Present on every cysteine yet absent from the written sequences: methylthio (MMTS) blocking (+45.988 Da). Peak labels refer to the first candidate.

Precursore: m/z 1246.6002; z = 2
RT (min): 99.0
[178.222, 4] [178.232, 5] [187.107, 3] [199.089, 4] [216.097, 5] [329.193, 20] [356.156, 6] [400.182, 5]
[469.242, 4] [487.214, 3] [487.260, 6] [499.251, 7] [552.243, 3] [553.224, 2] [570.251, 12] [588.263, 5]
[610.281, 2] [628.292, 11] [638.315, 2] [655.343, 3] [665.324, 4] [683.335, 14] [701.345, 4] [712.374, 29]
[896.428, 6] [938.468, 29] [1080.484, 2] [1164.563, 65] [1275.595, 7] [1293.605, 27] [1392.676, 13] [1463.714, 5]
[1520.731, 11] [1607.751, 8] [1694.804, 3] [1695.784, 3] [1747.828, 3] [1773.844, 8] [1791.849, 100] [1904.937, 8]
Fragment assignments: a2 at 187.107; internal SQ at 216.097; y3 at 329.193; internal PSSGA at 400.182; b5 at 487.214; y5 at 487.260; internal PSSGAV at 499.251; b6-H2O at 570.251; b6 at 588.263; internal PEPQGT at 610.281; b7-H2O at 683.335; b7 at 701.345; y7 at 712.374; y18++ at 896.428; y9 at 938.468; y11 at 1164.563; y12-H2O at 1275.595; y12 at 1293.605; y13 at 1392.676; y14 at 1463.714; y15 at 1520.731; y16 at 1607.751; y17 at 1694.804; y18-H2O at 1773.844; y18 at 1791.849; y19 at 1904.937
Best match: DVSQGTLPSSGAVEPEPEPQGTPGR
Estimated probability: 0.99
Lower-ranked matches: none close
Calculated mass: 2491.1827 Da | Error: +1.3 ppm | Intensity explained: 88% | Cleavages seen: 14 of 24 | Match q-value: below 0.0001 | Protein: Protein ELYS (Ahctf1, Q8CJF7) | Taxon: Mus musculus | Observed mass: 2491.186 Da | Residues whose order the peaks leave open: D1-G5, P15-E16, P17-E18, P19-Q20, G21-T22, P23-R25

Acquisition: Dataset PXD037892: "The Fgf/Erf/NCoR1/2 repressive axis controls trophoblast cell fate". The sample was prepared from Mus musculus. Sample conditions: strain: TSGFP trophoblast stem cell line; material: trophoblast stem cells; genotype: Tbl1x-3xFlag overexpression; treatment: PD0325901; dose: 3 µM; extract: anti-FLAG co-immunoprecipitation of nuclear extract, on-bead digest; method: Orbitrap Fusion Lumos. Proteins were digested with trypsin. Dissociation method: HCD.